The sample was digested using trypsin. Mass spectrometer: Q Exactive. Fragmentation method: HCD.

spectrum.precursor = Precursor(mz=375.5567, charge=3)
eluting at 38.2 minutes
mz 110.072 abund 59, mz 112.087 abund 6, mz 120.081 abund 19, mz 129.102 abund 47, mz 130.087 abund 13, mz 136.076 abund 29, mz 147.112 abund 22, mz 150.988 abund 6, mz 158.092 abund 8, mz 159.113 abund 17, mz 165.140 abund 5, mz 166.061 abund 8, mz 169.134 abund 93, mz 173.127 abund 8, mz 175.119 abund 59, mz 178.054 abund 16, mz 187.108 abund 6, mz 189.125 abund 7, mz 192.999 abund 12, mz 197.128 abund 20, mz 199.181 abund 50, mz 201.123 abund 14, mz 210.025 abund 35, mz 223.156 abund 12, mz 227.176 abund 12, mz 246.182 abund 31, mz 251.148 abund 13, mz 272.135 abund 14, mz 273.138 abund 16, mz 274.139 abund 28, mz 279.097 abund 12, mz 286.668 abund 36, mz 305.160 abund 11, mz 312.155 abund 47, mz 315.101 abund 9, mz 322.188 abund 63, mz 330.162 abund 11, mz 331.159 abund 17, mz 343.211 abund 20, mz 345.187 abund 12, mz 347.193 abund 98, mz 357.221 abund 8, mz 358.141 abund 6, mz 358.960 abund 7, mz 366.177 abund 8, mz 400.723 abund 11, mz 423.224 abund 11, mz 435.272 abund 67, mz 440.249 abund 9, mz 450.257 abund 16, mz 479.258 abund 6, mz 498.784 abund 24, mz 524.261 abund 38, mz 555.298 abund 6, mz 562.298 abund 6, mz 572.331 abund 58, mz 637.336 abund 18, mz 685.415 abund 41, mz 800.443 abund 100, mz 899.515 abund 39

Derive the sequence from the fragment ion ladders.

The neutral mass calculated from the precursor m/z 375.5567 and charge 3+ is 1123.648 Da.

y ions in order from the C-terminus, measured from water plus a proton (19.018):
y1 175.119: +156.101 = R
y2 322.188: +147.069 = F
y3 435.272: +113.084 = L/I
y4 572.331: +137.059 = H
y5 685.415: +113.084 = L/I
y6 800.443: +115.028 = D
y7 899.515: +99.072 = V
Difference between MH+ and the last y ion: 225.14 = perhaps K + P (order unknown)

From these steps alone: <gap 225.14>VDLHLFR. Each L may be isoleucine.

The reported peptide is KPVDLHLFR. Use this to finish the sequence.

- KP: calculated 225.148, observed 225.14
The peptide's calculated mass is 1123.650 Da.

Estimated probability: 85%
Not ruled out: KPVDLHIFR (15%)
Matched peaks for the leading candidate:
800.443 → y6
169.134 → internal PV-CO
435.272 → y3
322.188 → y2
175.119 → y1
110.072 → immonium H
572.331 → y4
312.155 → internal PVD
685.415 → y5
899.515 → y7
286.668 → y4++
498.784 → y8++
343.211 → y5++
197.128 → internal PV
120.081 → immonium F
450.257 → y7++
305.160 → y2-NH3
400.723 → y6++
423.224 → b4-NH3
440.249 → b4
366.177 → internal DLH
158.092 → y1-NH3
112.087 → immonium R-NH3
562.298 → internal PVDLH
479.258 → internal DLHL